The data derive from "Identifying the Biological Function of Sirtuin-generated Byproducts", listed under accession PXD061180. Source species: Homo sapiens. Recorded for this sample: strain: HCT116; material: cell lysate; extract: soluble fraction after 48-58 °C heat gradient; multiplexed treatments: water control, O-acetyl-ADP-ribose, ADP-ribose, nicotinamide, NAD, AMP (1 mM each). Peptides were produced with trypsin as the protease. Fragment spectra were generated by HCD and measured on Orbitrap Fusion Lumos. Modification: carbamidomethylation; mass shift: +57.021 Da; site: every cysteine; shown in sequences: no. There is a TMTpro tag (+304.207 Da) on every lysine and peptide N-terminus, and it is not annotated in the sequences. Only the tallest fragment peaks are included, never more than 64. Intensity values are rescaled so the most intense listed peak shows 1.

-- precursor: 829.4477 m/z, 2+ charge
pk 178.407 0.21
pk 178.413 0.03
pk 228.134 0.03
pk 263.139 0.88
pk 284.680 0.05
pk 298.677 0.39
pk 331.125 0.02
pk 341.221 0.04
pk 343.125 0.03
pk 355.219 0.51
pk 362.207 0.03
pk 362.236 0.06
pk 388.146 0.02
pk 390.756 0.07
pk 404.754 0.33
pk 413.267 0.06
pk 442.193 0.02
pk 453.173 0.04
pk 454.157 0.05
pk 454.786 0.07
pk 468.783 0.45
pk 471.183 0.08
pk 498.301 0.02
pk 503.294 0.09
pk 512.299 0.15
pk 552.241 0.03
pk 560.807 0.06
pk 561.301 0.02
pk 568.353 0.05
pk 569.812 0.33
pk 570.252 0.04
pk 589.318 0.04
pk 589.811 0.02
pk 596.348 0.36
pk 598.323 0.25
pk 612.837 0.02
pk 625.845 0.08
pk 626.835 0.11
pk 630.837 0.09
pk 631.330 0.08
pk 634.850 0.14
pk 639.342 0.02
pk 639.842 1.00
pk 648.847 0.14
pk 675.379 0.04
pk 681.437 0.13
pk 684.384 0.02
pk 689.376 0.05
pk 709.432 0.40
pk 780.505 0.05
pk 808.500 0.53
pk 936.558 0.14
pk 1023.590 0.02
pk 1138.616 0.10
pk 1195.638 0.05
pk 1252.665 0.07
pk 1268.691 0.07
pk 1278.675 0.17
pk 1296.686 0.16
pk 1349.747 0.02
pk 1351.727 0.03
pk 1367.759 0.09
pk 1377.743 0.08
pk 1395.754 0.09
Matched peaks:
- 263.139: y2
- 362.207: y3
- 362.236: b1
- 596.348: b3
- 709.432: b4
- 808.500: b5
- 936.558: b6
- 468.783: b6++
- 1023.590: b7
- 512.299: b7++
- 1138.616: b8
- 569.812: b8++
- 1195.638: b9
- 598.323: b9++
- 1296.686: b10
- 648.847: b10++
- 1395.754: b11
- 503.294: b7-H2O++
- 560.807: b8-H2O++
- 561.301: b8-NH3++
- 589.318: b9-H2O++
- 589.811: b9-NH3++
- 1278.675: b10-H2O
- 639.842: b10-H2O++
- 1377.743: b11-H2O
- 689.376: b11-H2O++
- 568.353: a3
- 681.437: a4
- 780.505: a5
- 1268.691: a10
- 1367.759: a11
- 228.134: VQ internal
- 331.125: QSD internal
- 388.146: QSDG internal
Proposed sequence: GPHLVQSDGTVPF
Est. probability: 99%
Close rivals: n/a
Elemental formula: C69[13C]7H117N17[15N]2O22; Calculated monoisotopic mass: 1656.8796 Da; Explained intensity: 69%; Bond coverage: 10 of 12; Taxon: Homo sapiens; Termini: one end was not made by the enzyme; Stretches of unproven order: P2-H3, P12-F13